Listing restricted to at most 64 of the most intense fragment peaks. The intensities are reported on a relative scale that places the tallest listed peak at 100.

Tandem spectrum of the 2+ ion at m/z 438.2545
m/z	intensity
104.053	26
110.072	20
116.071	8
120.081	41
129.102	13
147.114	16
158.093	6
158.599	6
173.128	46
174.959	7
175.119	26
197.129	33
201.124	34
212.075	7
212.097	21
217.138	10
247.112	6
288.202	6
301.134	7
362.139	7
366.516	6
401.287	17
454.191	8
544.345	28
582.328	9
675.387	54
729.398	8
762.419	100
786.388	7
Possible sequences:
* ISME(me)ILR, 90%
Mods: methylation on E4
Chemical formula: C38H70N10O11S
Calculated mass: 874.4946 Da
Mass error: -0.2 ppm
Explained intensity: 60%
Bond coverage: 6 of 6
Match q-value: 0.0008
Precursor neutral mass: 874.494 Da
Residues the ladder does not order: none
Labelled peaks: y1+ (175.119), y2+ (288.202), y3+ (401.287), y4+ (544.345), y5+ (675.387), y6+ (762.419), b2+ (201.124), y1-NH3+ (158.093), a2+ (173.128), int SME(me) (362.139), imm(M) (104.053)

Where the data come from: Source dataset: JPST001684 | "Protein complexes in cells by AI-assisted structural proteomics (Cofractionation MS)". In terms of species, the sample is from Bacillus subtilis subsp. subtilis str. 168. The proteins had been digested by trypsin. The mass spectrometer used for acquisition was Q Exactive.